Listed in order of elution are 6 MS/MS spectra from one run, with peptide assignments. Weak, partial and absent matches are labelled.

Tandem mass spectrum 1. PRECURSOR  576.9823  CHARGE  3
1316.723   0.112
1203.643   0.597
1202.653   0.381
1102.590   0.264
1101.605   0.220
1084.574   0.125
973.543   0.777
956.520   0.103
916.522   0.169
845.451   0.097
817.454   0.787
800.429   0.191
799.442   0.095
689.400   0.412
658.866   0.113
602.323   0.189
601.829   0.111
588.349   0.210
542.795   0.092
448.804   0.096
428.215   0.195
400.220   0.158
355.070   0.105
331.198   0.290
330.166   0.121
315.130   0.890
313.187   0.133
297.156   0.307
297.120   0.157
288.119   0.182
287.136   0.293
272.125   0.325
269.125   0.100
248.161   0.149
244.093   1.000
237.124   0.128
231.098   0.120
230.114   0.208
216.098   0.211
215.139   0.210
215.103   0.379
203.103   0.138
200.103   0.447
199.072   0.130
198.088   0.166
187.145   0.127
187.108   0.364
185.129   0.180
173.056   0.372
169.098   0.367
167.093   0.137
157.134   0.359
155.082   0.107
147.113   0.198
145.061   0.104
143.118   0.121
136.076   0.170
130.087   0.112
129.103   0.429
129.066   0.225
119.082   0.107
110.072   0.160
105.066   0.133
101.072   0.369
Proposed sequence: VN[Deamidated]GAAITQGVQTTRPSK
Confidence in the match: 0.99
Explained peaks:
y1+	147.11
y3+	331.20
y5+	588.35
y6+	689.40
y7+	817.45
y8+	916.52
y9+	973.54
y10+	1101.61
y11+	1202.65
y11++	601.83
b2+	215.10
b3+	272.13
y1-H2O+	129.10
y1-NH3+	130.09
y3-H2O+	313.19
y7-H2O+	799.44
y7-NH3+	800.43
y9-NH3+	956.52
y10-NH3+	1084.57
y10-NH3++	542.80
a2+	187.11
GAA internal	200.10
N[Deamidated]GA internal	244.09
TQG-H2O internal	269.13
TQG internal	287.14
N[Deamidated]GAA internal	315.13
ITQG internal	400.22
imm(Q)	101.07

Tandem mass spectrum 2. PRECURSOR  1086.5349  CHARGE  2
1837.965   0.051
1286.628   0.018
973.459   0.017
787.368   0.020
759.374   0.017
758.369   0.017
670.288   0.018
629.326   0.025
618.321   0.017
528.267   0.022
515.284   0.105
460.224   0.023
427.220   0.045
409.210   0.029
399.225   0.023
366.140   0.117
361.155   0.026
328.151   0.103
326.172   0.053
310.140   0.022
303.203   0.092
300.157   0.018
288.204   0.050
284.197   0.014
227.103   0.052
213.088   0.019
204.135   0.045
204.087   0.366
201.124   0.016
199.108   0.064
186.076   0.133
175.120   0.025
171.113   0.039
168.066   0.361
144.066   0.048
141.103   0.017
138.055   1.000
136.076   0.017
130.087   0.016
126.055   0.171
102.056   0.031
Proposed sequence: none found

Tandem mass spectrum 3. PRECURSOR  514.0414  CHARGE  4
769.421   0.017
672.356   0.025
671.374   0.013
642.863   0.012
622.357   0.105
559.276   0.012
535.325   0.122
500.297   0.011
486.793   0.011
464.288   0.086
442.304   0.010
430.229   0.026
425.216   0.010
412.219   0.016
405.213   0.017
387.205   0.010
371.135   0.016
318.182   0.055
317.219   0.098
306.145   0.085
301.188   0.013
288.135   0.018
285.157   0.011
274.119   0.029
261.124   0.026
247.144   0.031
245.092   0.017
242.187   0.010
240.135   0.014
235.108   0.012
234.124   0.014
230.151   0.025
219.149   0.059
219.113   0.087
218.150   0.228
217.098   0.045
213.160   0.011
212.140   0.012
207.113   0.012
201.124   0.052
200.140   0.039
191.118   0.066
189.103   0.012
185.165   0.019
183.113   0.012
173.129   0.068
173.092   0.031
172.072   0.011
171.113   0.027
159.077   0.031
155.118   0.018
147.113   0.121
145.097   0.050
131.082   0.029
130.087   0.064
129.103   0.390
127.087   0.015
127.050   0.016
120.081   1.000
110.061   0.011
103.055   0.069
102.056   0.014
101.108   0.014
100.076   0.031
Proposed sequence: ATKEQLKTVLGN[Deamidated]FSAFVAK
Confidence in the match: 0.60
Close rivals: ATKEQ[Deamidated]LKTVLGNFSAFVAK (0.35)
Explained peaks (first sequence):
y1+	147.11
y2+	218.15
y3+	317.22
y4+	464.29
y5+	535.33
y6+	622.36
y7+	769.42
b2+	173.09
b3+	301.19
b4+	430.23
b6+	671.37
b9++	500.30
b12++	642.86
y1-H2O+	129.10
y1-NH3+	130.09
y2-H2O+	200.14
y2-NH3+	201.12
b4-H2O+	412.22
a2+	145.10
SA-CO internal	131.08
SA internal	159.08
LG internal	171.11
VL-CO internal	185.17
AF-CO internal	191.12
FS-CO internal	207.11
TK-H2O internal	212.14
VL internal	213.16
FS-H2O internal	217.10
AF internal	219.11
FV-CO internal	219.15
TK internal	230.15
FS internal	235.11
LK internal	242.19
FV internal	247.14
FSA-H2O internal	288.14
FSA internal	306.15
AFV internal	318.18
SAFV internal	405.21
LKTV internal	442.30
imm(K)	101.11
imm(E)	102.06
imm(F)	120.08

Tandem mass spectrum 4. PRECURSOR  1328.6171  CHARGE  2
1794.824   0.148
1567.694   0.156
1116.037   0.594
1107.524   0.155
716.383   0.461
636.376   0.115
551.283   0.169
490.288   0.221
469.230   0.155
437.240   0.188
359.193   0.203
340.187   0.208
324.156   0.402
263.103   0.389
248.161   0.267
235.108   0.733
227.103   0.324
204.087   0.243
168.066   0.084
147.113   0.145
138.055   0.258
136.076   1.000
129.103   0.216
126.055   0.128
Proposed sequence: DFYPPEINIEWQSNGQPELETK + a sodium ion in place of a proton (+21.982 Da) (site open)
Confidence in the match: 0.40
Close rivals: other (0.60)
Explained peaks:
y1+	147.11
y2+	248.16
y4+	490.29
y6+	716.38
y13+	1567.69
y15+	1794.82
y19++	1116.04
b2+	263.10
y1-H2O+	129.10
y3-H2O+	359.19
y19-NH3++	1107.52
a2+	235.11
PE internal	227.10
PPE internal	324.16
PEI internal	340.19
PPEI internal	437.24
PELE internal	469.23
PPEIN internal	551.28
imm(Y)	136.08

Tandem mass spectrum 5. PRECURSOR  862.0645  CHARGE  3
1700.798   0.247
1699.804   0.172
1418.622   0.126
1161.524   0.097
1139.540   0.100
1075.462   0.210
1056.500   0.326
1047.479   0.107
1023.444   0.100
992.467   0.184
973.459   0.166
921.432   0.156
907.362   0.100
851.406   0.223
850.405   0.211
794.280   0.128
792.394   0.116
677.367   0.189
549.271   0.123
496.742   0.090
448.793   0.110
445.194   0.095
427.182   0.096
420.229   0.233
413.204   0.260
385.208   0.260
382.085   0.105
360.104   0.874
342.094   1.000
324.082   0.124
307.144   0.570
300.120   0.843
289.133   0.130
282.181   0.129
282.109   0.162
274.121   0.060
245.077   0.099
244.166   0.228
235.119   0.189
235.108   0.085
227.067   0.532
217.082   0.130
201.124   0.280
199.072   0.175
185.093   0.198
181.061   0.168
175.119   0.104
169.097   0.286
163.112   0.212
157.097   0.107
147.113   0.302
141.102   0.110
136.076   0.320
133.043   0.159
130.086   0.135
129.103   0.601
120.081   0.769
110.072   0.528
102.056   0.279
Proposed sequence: EDDLPSDLPALAADFAEDKEIC[Carbamidomethyl]K with a sodium ion in place of a proton (+21.982 Da) (unlocalised)
Confidence in the match: 0.90
Explained peaks:
y1+	147.11
y2+	307.14
y3+	420.23
y4+	549.27
y5+	677.37
y6+	792.39
y7+	921.43
y8+	992.47
y8++	496.74
y9+	1139.54
y12+	1418.62
y15+	1699.80
y15++	850.41
y19++	1056.50
b2+	245.08
b3+	360.10
y1-H2O+	129.10
y1-NH3+	130.09
y2-H2O+	289.13
b2-H2O+	227.07
b3-H2O+	342.09
a1+	102.06
a2+	217.08
PA-CO internal	141.10
PS-CO internal	157.10
PA internal	169.10
PS internal	185.09
IC[Carbamidomethyl] internal	274.12
PSD-H2O internal	282.11
LPA internal	282.18
PSD internal	300.12
DLPS internal	413.20
imm(F)	120.08
imm(C(cam))	133.04
y15+ iso1	1700.80

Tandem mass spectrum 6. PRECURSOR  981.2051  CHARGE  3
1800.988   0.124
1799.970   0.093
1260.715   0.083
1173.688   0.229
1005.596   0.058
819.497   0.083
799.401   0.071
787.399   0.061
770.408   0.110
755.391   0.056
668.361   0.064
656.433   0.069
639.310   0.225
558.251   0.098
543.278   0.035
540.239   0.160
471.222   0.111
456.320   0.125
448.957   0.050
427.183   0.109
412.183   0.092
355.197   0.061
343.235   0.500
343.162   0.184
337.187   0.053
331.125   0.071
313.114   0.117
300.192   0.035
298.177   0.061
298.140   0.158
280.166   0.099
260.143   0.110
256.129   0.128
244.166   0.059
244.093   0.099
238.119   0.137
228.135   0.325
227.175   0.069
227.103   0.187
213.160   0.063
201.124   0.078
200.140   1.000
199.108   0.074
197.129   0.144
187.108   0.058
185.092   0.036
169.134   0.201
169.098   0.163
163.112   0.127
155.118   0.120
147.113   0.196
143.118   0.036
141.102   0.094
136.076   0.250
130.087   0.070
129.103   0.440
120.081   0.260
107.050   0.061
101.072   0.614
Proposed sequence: [Carbamidomethyl]-AVDQSVLLMKPEAELSPASVYSLLPVK
Confidence in the match: 0.75
Close rivals: other (0.25)
Explained peaks:
y1+	147.11
y3+	343.24
y4+	456.32
y6+	656.43
y7+	819.50
y9+	1005.60
y11+	1173.69
y12+	1260.72
y17+	1799.97
b2+	228.14
b3+	343.16
b4+	471.22
b5+	558.25
b7+	770.41
y1-H2O+	129.10
y1-NH3+	130.09
b5-H2O+	540.24
b6-H2O+	639.31
a1+	101.07
a2+	200.14
PA-CO internal	141.10
PA internal	169.10
PV-CO internal	169.13
SP internal	185.09
SV internal	187.11
PV internal	197.13
PE-CO internal	199.11
LS internal	201.12
VL internal	213.16
PE internal	227.10
LL internal	227.18
SPA-H2O internal	238.12
DQ internal	244.09
SPA internal	256.13
MK internal	260.14
LSP-H2O internal	280.17
PEA internal	298.14
LSP internal	298.18
SVL internal	300.19
DQS-H2O internal	313.11
DQS internal	331.13
KPE-H2O internal	337.19
KPE internal	355.20
PEAE internal	427.18
imm(Y)	136.08
y17+ iso1	1800.99

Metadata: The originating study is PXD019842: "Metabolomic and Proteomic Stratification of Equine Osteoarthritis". Sample species: Equus caballus. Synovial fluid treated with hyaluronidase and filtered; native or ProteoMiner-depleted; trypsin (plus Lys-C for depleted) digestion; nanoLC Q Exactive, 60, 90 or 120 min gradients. Sample details: material: synovial fluid; extract: native (no depletion). Protease used: trypsin. Instrument: Q Exactive.